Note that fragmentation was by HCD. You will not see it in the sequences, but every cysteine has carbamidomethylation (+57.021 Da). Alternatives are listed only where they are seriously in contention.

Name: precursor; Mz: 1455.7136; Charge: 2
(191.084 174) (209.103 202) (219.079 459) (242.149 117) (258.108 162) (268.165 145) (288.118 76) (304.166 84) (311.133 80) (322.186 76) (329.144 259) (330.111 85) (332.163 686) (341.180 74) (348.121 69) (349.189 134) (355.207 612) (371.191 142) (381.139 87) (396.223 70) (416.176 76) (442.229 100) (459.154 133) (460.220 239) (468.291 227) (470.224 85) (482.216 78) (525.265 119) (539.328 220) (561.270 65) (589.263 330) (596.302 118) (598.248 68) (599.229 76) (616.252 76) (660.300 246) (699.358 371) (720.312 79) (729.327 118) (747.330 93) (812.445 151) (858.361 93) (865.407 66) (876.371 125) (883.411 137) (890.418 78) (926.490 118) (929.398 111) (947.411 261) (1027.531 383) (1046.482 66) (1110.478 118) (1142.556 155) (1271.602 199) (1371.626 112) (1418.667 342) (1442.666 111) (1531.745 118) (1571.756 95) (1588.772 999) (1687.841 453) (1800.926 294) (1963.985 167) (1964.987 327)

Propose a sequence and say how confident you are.
- M[Oxidation]ALQEASEAYLVGLFEDTNLCAIHAK | 0.99

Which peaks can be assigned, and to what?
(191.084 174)[a2] (209.103 202)[internal HA] (219.079 459)[b2] (242.149 117)[internal LQ] (258.108 162)[internal QE] (268.165 145)[b3-CH4SO] (288.118 76)[internal EAS] (304.166 84)[a3] (311.133 80)[internal QEA-H2O] (322.186 76)[internal AIH] (329.144 259)[internal QEA] (330.111 85)[?] (332.163 686)[b3] (341.180 74)[?] (348.121 69)[?] (349.189 134)[?] (355.207 612)[y3] (371.191 142)[internal LQE] (381.139 87)[?] (396.223 70)[b4-CH4SO] (416.176 76)[internal QEAS] (442.229 100)[internal ALQE] (459.154 133)[?] (460.220 239)[b4] (468.291 227)[y4] (470.224 85)[?] (482.216 78)[internal CAIH] (525.265 119)[b5-CH4SO] (539.328 220)[y5] (561.270 65)[a5] (589.263 330)[b5] (596.302 118)[b6-CH4SO] (598.248 68)[?] (599.229 76)[?] (616.252 76)[?] (660.300 246)[b6] (699.358 371)[y6] (720.312 79)[?] (729.327 118)[b7-H2O] (747.330 93)[b7] (812.445 151)[y7] (858.361 93)[b8-H2O] (865.407 66)[?] (876.371 125)[b8] (883.411 137)[b9-CH4SO] (890.418 78)[?] (926.490 118)[y8] (929.398 111)[b9-H2O] (947.411 261)[b9] (1027.531 383)[y9] (1046.482 66)[b10-CH4SO] (1110.478 118)[b10] (1142.556 155)[y10] (1271.602 199)[y11] (1371.626 112)[?] (1418.667 342)[y12] (1442.666 111)[?] (1531.745 118)[y13] (1571.756 95)[y14-NH3] (1588.772 999)[y14] (1687.841 453)[y15] (1800.926 294)[y16] (1963.985 167)[y17] (1964.987 327)[y17+i]

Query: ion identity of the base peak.
The peak at m/z 1588.772 is assigned to y14, which represents the last 14 residues (GLFEDTNLCAIHAK), charge 1+.

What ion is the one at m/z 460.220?
The annotation at m/z 460.220 is b4, which stands for the first 4 residues (MALQ), charge 1+.

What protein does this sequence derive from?
Histone H3.2 (H3C15, Q71DI3), residues 91 to 116.